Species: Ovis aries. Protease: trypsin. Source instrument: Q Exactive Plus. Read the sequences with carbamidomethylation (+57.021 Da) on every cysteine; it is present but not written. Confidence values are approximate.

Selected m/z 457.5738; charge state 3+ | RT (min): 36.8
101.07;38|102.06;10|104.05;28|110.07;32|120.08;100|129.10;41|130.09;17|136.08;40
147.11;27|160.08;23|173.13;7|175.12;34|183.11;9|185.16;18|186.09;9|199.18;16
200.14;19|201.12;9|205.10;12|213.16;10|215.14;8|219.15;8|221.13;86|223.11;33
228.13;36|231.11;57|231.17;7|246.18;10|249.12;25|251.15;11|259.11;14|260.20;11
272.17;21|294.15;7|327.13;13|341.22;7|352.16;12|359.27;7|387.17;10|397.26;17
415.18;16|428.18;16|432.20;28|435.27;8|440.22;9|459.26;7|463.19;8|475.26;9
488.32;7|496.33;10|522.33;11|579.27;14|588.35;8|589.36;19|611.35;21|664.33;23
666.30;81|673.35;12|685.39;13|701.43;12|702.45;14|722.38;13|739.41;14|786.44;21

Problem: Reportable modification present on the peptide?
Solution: No reportable modification.

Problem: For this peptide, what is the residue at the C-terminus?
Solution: Lysine, written K.

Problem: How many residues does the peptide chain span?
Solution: It has 11 residues.

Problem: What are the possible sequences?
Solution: EFQNLQDVHLK (prob. 0.99)

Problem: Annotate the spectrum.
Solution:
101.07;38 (immonium Q)|102.06;10 (a1)|104.05;28 (?)|110.07;32 (immonium H)|120.08;100 (immonium F)|129.10;41 (y1-H2O)|130.09;17 (y1-NH3)|136.08;40 (?)
147.11;27 (y1)|160.08;23 (?)|173.13;7 (?)|175.12;34 (?)|183.11;9 (?)|185.16;18 (?)|186.09;9 (?)|199.18;16 (?)
200.14;19 (?)|201.12;9 (?)|205.10;12 (?)|213.16;10 (?)|215.14;8 (?)|219.15;8 (?)|221.13;86 (?)|223.11;33 (?)
228.13;36 (?)|231.11;57 (?)|231.17;7 (?)|246.18;10 (?)|249.12;25 (a2)|251.15;11 (?)|259.11;14 (b2-H2O)|260.20;11 (y2)
272.17;21 (?)|294.15;7 (?)|327.13;13 (?)|341.22;7 (?)|352.16;12 (int DVH)|359.27;7 (?)|387.17;10 (b3-H2O)|397.26;17 (y3)
415.18;16 (?)|428.18;16 (?)|432.20;28 (?)|435.27;8 (?)|440.22;9 (?)|459.26;7 (?)|463.19;8 (?)|475.26;9 (y8-NH3²⁺)
488.32;7 (?)|496.33;10 (y4)|522.33;11 (?)|579.27;14 (?)|588.35;8 (?)|589.36;19 (?)|611.35;21 (y5)|664.33;23 (?)
666.30;81 (?)|673.35;12 (?)|685.39;13 (?)|701.43;12 (?)|702.45;14 (?)|722.38;13 (y6-NH3)|739.41;14 (y6)|786.44;21 (?)

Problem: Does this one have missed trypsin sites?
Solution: No.

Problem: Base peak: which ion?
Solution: For m/z 120.08, the assignment is immonium F: the immonium ion of phenylalanine.